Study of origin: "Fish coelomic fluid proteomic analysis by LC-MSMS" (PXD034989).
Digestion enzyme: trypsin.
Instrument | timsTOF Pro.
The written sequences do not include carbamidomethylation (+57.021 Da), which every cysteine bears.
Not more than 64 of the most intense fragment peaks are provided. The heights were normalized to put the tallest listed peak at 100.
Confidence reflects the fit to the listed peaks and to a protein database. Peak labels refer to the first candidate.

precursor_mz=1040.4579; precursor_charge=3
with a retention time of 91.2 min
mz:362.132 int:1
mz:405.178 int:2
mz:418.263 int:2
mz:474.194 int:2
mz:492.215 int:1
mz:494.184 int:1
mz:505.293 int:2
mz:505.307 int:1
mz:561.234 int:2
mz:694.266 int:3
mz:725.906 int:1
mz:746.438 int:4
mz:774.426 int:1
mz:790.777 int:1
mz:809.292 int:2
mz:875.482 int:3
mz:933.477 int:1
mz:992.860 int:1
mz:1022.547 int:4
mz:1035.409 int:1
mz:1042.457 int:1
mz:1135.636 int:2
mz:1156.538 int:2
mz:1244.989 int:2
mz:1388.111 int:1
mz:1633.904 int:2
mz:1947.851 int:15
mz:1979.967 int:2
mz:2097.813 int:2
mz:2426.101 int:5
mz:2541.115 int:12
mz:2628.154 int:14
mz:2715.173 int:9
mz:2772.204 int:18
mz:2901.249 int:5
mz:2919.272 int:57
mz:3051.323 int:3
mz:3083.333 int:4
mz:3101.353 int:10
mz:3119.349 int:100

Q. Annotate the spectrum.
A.
418.263: y4
505.293: y5
746.438: y7
875.482: y8
1022.547: y9
1135.636: y10
1979.967: y17
2426.101: y21
2541.115: y22
2628.154: y23
2715.173: y24
2772.204: y25
2919.272: y26
405.178: b4
694.266: b7
809.292: b8
992.860: b18 2+
2097.813: b19
2901.249: y26-H2O
474.194: b5-H2O
561.234: b6-H2O
3119.349: precursor

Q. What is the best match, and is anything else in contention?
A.
* AEFGSSDDSDEDDDANKWLFELQSLTGK: 99%